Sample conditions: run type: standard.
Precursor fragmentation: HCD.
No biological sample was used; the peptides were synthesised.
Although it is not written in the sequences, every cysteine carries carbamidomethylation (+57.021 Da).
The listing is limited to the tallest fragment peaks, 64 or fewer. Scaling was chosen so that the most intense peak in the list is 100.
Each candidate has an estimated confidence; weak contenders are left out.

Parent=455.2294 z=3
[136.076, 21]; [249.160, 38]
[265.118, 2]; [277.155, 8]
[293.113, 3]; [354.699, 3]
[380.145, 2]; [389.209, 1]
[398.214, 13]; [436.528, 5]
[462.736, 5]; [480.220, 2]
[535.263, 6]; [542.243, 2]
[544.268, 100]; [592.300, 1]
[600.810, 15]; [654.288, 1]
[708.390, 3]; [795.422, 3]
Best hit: YIYESPNHRGK (confidence 0.99)
Modifications: none
Elemental formula: C61H90N18O18
Calculated monoisotopic mass: 1362.6680 Da
Error: -1.2 ppm
Cleavages seen: 5 of 10
Neutral mass: 1362.666 Da
Residues the ladder does not order: P6-K11
Peak annotations: 544.268 -> y9^2+, 249.160 -> a2, 136.076 -> imm Y, 600.810 -> y10^2+, 398.214 -> y7^2+, 277.155 -> b2, 535.263 -> y9-H2O^2+, 462.736 -> y8^2+, 708.390 -> y6, 293.113 -> int(YE), 795.422 -> y7, 354.699 -> y6^2+, 265.118 -> int(YE-CO), 380.145 -> int(YES), 389.209 -> y7-H2O^2+, 592.300 -> y10-NH3^2+